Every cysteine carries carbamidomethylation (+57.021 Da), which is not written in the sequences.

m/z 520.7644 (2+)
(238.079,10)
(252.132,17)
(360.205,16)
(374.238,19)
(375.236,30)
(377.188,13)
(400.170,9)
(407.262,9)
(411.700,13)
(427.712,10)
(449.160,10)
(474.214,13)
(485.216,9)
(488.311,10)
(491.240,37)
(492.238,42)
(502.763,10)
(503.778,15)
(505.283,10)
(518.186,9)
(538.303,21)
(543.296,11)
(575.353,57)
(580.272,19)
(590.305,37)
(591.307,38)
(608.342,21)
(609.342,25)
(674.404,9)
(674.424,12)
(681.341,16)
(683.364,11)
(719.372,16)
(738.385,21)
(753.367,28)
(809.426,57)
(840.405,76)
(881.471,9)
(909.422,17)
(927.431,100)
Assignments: y3 +GQR at 360.205, y4 +M at 491.240, y5 +V at 590.305, y6 +Y at 753.367, y6^2+ at 377.188, y7 +S at 840.405, y8 +S at 927.431, b6 at 681.341, y4-NH3 at 474.214, y7-H2O^2+ at 411.700, y8-H2O at 909.422
Sequence: LSSYVMGQR
Reliability: high, 99%
Theoretical neutral mass: 1039.5121 Da
Intensity explained: 40%
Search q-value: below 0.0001
Species: Schizosaccharomyces pombe
Measured neutral mass: 1039.514 Da

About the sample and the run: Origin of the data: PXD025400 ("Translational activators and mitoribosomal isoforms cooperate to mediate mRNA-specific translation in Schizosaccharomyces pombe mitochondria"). Biological source: Schizosaccharomyces pombe 927. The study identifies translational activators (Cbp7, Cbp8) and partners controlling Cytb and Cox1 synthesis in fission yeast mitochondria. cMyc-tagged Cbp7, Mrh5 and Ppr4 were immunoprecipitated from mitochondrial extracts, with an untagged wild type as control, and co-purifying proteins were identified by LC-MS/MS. Recorded for this sample: material: mitochondria; extract: anti-cMyc immunoprecipitate. Digestion of the proteins employed trypsin. MS instrument: timsTOF Pro.